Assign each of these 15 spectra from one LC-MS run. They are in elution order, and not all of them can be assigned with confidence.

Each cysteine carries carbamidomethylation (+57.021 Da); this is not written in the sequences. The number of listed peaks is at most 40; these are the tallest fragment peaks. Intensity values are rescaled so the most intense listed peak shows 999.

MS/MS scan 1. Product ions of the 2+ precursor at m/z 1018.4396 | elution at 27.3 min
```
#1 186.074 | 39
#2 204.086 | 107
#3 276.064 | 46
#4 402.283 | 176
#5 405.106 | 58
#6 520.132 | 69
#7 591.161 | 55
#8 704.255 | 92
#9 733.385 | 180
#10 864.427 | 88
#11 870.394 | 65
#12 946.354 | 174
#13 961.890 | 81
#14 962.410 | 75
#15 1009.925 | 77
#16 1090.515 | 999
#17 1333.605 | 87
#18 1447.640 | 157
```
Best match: LACDEDNQPEMSEDRVK 90%
Error: +1.2 ppm
Matched intensity: 84%
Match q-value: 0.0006
Measured neutral mass: 2034.865 Da
Specificity: one end was not made by the enzyme
Annotated peaks:
402.283 y(3) +RVK
733.385 y(6) +SED
864.427 y(7) +M
1090.515 y(9) +PE
1447.640 y(12) +DNQ
961.890 y(16) 2+
704.255 b(6)
946.354 b(8) +NQ
1009.925 prec-NH3 2+
276.064 int. CD
405.106 int. CDE
520.132 int. CDED

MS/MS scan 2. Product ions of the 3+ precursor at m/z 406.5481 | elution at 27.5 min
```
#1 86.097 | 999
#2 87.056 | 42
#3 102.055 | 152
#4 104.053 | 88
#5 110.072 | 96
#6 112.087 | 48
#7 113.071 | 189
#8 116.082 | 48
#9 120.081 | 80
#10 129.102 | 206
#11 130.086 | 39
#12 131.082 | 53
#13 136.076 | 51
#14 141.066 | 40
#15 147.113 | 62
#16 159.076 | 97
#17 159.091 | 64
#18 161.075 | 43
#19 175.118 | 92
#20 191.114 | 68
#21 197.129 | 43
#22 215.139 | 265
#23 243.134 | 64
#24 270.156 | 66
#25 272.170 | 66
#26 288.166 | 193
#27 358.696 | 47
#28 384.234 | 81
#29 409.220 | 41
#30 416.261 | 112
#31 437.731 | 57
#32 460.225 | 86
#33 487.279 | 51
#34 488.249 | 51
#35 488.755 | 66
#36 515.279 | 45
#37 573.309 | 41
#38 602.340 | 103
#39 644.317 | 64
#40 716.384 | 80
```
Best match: RLNMEINNGR picked at isotope +1 75%
Measured neutral mass: 1216.622 Da (M+1 peak)
Annotated peaks:
175.118 y(1) +R
460.225 y(4) +NNG
573.309 y(5) +I
384.234 b(3) +RLN
515.279 b(4) +M
644.317 b(5) +E
487.279 a(4)
86.097 imm(L/I)
87.056 imm(N)
102.055 imm(E)
104.053 imm(M)
112.087 imm(R-NH3)

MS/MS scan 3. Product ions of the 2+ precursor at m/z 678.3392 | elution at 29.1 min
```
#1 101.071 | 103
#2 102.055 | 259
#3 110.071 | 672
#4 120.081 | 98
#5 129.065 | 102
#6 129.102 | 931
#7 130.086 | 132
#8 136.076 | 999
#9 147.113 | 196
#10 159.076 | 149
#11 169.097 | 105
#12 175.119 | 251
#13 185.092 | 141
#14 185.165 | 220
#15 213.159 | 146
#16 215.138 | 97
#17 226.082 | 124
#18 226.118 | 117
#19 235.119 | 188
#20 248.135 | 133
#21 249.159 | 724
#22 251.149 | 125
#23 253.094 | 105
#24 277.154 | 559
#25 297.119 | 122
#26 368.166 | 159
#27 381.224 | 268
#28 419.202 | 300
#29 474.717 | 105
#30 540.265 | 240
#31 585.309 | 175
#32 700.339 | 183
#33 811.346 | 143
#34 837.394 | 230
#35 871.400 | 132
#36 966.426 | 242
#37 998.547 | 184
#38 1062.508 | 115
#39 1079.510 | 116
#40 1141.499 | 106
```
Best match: YLLEHDTVH[Oxidation]GR 55%
Measured neutral mass: 1354.664 Da
Annotated peaks:
175.119 y(1) +R
585.309 y(5)
700.339 y(6) +D
837.394 y(7) +H
419.202 y(7) 2+
540.265 y(9) 2+ +LE
277.154 b(2) +YL
368.166 y(3)-NH3
474.717 y(8)-H2O 2+
249.159 a(2)
253.094 int. HD
102.055 imm(E)
110.071 imm(H)
136.076 imm(Y)

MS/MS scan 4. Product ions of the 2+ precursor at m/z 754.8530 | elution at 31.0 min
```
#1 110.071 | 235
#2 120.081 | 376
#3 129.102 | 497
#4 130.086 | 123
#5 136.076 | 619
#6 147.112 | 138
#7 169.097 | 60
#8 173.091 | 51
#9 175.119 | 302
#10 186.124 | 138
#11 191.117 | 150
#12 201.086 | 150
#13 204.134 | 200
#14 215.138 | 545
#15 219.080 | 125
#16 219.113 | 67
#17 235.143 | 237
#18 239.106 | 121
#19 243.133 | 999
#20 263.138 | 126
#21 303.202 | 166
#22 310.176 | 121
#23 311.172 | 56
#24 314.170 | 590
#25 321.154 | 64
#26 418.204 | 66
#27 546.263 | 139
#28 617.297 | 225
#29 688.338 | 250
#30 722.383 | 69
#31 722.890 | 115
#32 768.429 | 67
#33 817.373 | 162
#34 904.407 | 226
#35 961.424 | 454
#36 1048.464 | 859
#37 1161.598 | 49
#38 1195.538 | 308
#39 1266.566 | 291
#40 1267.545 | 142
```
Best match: LEAFSGSEAAQNER 99%
Error: +0.8 ppm
Matched intensity: 64%
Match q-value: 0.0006
Measured neutral mass: 1507.691 Da
Specificity: one end was not made by the enzyme
Annotated peaks:
175.119 y(1) +R
418.204 y(3) +NE
546.263 y(4) +Q
617.297 y(5) +A
688.338 y(6) +A
817.373 y(7) +E
904.407 y(8) +S
961.424 y(9) +G
1048.464 y(10) +S
1195.538 y(11) +F
1266.566 y(12) +A
243.133 b(2) +LE
314.170 b(3) +A
215.138 a(2)
173.091 int. EA-CO
191.117 int. AF-CO
201.086 int. EA
219.113 int. AF
120.081 imm(F)

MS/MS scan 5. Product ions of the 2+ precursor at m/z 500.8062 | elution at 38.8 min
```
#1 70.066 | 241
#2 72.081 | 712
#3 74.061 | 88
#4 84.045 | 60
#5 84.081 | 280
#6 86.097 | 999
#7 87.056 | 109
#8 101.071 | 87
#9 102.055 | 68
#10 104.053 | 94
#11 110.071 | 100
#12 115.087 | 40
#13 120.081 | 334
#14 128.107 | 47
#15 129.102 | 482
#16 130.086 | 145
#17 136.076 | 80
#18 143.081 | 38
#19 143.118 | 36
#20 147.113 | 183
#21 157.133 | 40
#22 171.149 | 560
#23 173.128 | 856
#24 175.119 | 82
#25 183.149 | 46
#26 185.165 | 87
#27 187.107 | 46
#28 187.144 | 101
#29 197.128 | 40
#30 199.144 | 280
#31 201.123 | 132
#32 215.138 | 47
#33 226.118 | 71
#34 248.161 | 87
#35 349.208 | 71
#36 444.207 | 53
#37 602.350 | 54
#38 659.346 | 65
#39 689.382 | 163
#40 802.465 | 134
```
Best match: VVISVEQVK 99%
Error: +1.4 ppm
Matched intensity: 73%
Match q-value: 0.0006
Measured neutral mass: 999.598 Da
Specificity: one end was not made by the enzyme
Annotated peaks:
147.113 y(1) +K
602.350 y(5)
689.382 y(6) +S
802.465 y(7) +I
199.144 b(2) +VV
129.102 y(1)-H2O
130.086 y(1)-NH3
171.149 a(2)
173.128 int. IS-CO
187.107 int. SV
201.123 int. IS
444.207 int. SVEQ
72.081 imm(V)
84.045 imm(E-H2O)
84.081 imm(K-NH3)
86.097 imm(L/I)
101.071 imm(Q)
102.055 imm(E)

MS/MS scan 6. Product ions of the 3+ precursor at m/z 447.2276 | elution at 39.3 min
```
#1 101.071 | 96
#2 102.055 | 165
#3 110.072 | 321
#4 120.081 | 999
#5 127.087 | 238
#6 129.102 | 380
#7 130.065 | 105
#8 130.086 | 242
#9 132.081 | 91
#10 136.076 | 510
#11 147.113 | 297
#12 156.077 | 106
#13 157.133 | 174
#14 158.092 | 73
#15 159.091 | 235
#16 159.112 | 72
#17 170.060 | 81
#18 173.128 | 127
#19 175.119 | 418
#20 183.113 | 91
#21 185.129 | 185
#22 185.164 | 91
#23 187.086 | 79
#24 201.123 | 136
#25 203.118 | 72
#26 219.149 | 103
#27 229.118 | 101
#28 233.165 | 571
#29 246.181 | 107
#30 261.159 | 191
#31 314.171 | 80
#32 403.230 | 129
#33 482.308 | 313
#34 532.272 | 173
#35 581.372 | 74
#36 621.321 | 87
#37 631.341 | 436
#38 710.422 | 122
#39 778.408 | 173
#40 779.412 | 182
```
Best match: VWAEHLNDEVK 55%
Measured neutral mass: 1338.661 Da
Annotated peaks:
147.113 y(1) +K
246.181 y(2) +V
129.102 y(1)-H2O
130.086 y(1)-NH3
102.055 imm(E)
110.072 imm(H)
159.091 imm(W)

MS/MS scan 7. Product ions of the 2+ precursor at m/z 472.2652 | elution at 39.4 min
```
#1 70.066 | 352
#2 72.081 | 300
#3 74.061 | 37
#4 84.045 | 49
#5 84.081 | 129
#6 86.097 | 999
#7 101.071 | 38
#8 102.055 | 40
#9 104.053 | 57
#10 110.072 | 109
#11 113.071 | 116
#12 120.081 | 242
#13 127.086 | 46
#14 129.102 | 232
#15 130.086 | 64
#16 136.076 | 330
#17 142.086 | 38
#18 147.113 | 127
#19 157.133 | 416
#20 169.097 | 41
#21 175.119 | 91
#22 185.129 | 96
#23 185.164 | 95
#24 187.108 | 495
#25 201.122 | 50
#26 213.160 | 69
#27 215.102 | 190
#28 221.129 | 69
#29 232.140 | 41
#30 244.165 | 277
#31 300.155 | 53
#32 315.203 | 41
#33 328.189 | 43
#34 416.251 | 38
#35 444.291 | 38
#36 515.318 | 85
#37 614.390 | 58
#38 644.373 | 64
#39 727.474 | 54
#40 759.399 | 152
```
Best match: AIDAEVLGR 65%
Measured neutral mass: 942.516 Da
Annotated peaks:
175.119 y(1) +R
232.140 y(2) +G
444.291 y(4) +VL
644.373 y(6) +AE
759.399 y(7) +D
185.129 b(2) +AI
300.155 b(3) +D
157.133 a(2)
72.081 imm(V)
84.045 imm(E-H2O)
86.097 imm(L/I)
102.055 imm(E)

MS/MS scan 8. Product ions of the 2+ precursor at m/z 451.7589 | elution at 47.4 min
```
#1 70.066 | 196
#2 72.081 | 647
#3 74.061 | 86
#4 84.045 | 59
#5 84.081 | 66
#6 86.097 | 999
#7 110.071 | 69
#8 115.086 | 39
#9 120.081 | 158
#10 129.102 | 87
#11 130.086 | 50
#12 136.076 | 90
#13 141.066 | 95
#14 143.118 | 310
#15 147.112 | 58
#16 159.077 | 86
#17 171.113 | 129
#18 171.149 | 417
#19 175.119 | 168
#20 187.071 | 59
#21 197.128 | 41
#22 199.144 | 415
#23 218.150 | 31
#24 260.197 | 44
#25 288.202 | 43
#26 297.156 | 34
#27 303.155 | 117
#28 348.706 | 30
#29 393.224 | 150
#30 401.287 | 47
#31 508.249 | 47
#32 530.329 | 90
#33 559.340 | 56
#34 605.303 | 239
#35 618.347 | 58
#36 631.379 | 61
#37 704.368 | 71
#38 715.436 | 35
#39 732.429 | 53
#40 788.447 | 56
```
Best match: ADGVEGLLK picked at isotope +1 45%
Measured neutral mass: 901.503 Da (M+1 peak)
Annotated peaks:
147.112 y(1) +K
260.197 y(2) +L
559.340 y(5) +EGL
715.436 y(7) +GV
187.071 b(2) +AD
129.102 y(1)-H2O
130.086 y(1)-NH3
159.077 a(2)
72.081 imm(V)
84.045 imm(E-H2O)
84.081 imm(K-NH3)
86.097 imm(L/I)

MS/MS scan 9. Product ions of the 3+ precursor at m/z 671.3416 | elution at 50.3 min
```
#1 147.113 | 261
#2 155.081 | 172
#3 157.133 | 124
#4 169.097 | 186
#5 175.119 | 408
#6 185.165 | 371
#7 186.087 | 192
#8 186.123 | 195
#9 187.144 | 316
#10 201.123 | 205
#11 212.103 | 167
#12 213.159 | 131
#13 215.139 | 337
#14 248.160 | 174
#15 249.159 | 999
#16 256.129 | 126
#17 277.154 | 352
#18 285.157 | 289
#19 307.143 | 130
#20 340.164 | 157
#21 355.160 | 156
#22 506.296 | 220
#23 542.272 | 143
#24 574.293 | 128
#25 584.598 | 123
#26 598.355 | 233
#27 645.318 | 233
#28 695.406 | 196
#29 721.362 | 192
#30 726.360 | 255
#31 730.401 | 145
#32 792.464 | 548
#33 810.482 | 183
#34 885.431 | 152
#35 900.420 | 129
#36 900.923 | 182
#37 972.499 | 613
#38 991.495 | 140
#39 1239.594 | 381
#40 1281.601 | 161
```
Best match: YLANVAVN[Deamidated]GHPAELGADATK 85%
Error: +0.9 ppm
Matched intensity: 32%
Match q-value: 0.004
Measured neutral mass: 2011.003 Da
Annotated peaks:
147.113 y(1) +K
248.160 y(2) +T
972.499 y(10)
1281.601 y(13) +N[Deamidated]GH
726.360 y(15) 2+ +AV
277.154 b(2) +YL
249.159 a(2)
285.157 int. ANV

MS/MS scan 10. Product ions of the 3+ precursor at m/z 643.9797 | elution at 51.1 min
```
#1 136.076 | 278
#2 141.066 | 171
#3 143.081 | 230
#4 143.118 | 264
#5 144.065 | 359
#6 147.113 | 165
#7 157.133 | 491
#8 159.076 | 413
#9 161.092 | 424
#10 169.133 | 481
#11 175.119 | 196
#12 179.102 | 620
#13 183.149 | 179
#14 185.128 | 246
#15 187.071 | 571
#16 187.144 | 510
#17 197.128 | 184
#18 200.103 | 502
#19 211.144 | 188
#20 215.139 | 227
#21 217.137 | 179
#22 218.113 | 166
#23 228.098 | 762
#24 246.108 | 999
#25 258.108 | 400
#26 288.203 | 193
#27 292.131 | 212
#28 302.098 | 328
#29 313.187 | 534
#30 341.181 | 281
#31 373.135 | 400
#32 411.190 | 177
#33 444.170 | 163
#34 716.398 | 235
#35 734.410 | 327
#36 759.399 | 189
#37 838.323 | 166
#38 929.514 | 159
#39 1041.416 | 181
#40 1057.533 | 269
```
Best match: SGTLADADAADAHPIITM[Dioxidation]K 35%
Measured neutral mass: 1928.917 Da
Annotated peaks:
147.113 y(1) +K
411.190 y(3) +TM[Dioxidation]
734.410 y(6) +PII
1057.533 y(9) +DAH
246.108 b(3) +SGT
292.131 y(2)-H2O
716.398 y(6)-H2O
228.098 b(3)-H2O
341.181 b(4)-H2O
218.113 a(3)
258.108 int. ADA
302.098 int. DAD
373.135 int. ADAD

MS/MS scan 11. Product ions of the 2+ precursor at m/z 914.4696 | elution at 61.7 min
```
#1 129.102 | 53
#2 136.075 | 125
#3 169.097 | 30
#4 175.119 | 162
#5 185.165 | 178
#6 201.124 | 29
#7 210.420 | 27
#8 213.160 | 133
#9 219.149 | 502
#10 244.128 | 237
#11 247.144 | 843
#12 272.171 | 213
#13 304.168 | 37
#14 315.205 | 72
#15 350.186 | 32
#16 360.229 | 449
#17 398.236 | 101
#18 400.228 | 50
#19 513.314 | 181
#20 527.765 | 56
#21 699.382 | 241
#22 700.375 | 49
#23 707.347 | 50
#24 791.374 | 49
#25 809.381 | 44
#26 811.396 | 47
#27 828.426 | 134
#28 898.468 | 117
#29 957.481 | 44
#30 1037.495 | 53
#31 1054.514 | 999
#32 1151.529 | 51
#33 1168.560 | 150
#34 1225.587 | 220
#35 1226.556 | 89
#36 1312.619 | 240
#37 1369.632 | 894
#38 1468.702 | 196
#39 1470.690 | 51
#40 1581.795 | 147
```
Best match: FVLVGSGNPEEGELRPQ 99%
Error: +4.6 ppm
Matched intensity: 82%
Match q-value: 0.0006
Measured neutral mass: 1826.925 Da
Specificity: one end was not made by the enzyme
Annotated peaks:
244.128 y(2) +PQ
400.228 y(3) +R
513.314 y(4) +L
699.382 y(6) +GE
828.426 y(7) +E
957.481 y(8) +E
1054.514 y(9) +P
527.765 y(9) 2+
1168.560 y(10) +N
1225.587 y(11) +G
1312.619 y(12) +S
1369.632 y(13) +G
1468.702 y(14) +V
1581.795 y(15) +L
247.144 b(2) +FV
360.229 b(3) +L
811.396 y(7)-NH3
1037.495 y(9)-NH3
1151.529 y(10)-NH3
219.149 a(2)
185.165 int. VL-CO
213.160 int. VL

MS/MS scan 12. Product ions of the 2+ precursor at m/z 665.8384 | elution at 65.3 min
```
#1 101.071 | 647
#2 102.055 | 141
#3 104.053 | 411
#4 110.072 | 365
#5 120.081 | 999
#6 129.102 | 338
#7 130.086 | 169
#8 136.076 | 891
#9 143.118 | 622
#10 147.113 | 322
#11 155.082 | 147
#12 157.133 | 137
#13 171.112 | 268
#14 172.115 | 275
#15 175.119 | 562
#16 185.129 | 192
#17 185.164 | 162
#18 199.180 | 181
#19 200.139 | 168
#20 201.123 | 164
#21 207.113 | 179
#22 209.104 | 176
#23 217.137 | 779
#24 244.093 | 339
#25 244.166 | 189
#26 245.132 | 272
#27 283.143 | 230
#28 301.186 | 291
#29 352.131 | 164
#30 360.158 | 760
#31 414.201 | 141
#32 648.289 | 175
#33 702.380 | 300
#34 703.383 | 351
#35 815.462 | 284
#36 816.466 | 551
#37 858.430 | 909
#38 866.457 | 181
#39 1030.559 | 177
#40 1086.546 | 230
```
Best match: MIDLPLGATEDR 80%
Measured neutral mass: 1329.662 Da
Annotated peaks:
175.119 y(1) +R
648.289 y(6)
858.430 y(8) +PL
1086.546 y(10) +DL
245.132 b(2) +MI
360.158 b(3) +D
217.137 a(2)
102.055 imm(E)
104.053 imm(M)

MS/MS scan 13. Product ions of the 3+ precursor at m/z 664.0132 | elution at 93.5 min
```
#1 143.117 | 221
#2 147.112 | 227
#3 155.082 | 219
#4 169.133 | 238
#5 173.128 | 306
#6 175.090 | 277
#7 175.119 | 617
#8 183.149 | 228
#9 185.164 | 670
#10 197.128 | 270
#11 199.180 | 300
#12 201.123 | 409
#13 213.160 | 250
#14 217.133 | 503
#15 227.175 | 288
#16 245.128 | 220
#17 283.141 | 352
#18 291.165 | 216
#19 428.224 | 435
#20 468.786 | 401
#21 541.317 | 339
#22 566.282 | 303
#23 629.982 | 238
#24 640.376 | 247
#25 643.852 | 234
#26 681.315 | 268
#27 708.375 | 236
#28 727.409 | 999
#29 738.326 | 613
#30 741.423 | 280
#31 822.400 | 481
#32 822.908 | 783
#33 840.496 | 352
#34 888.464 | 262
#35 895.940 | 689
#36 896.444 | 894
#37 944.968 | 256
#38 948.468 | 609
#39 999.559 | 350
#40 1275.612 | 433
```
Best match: MAPPEELDGPLLSVIHSGK 90%
Error: -3.2 ppm
Matched intensity: 20%
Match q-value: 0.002
Measured neutral mass: 1989.018 Da
Specificity: one end was not made by the enzyme
Annotated peaks:
147.112 y(1) +K
291.165 y(3) +SG
428.224 y(4) +H
640.376 y(6) +VI
727.409 y(7) +S
840.496 y(8) +L
175.090 a(2)
566.282 int. PPEEL

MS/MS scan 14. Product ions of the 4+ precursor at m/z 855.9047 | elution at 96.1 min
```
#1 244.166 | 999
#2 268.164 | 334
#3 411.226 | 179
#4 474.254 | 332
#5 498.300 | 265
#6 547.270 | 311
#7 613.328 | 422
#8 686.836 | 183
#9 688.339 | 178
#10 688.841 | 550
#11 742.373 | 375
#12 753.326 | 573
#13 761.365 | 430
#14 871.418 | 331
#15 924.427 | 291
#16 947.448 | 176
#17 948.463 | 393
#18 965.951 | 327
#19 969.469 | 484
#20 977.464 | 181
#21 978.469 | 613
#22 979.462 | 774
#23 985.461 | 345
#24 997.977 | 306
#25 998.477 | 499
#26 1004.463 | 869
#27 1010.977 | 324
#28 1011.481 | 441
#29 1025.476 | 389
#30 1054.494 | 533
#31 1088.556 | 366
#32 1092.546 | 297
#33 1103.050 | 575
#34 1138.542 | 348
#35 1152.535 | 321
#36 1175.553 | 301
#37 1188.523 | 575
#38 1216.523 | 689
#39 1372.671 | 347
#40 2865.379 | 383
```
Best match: unidentified
Measured neutral mass: 3419.590 Da

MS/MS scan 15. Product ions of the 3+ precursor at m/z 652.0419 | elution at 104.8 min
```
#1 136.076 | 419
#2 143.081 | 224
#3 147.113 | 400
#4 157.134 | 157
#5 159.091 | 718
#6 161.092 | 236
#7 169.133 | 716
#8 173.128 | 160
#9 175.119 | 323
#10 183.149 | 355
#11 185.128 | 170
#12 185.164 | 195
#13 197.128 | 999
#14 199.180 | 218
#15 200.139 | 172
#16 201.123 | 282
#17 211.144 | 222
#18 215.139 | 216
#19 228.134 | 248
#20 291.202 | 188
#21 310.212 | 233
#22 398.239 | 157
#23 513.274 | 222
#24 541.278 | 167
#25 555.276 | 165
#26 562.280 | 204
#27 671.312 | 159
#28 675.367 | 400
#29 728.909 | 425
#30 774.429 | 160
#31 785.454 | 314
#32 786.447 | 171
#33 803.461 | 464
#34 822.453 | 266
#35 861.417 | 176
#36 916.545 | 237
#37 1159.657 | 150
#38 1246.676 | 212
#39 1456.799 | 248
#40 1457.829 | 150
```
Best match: no reliable match
Measured neutral mass: 1953.104 Da

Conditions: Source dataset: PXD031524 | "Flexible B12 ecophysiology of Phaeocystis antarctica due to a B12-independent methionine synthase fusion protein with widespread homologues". Species: Phaeocystis antarctica. The study examines how the Antarctic haptophyte Phaeocystis antarctica responds to a matrix of iron and vitamin B12 conditions, testing whether it requires B12. Cultures were analysed by label-free shotgun proteomics with proteogenomics, which detected a B12-independent methionine synthase fusion protein (MetE-fusion). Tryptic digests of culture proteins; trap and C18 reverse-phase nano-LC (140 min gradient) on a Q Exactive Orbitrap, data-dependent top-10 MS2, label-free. Proteins were proteolysed with trypsin. Measured on Q Exactive.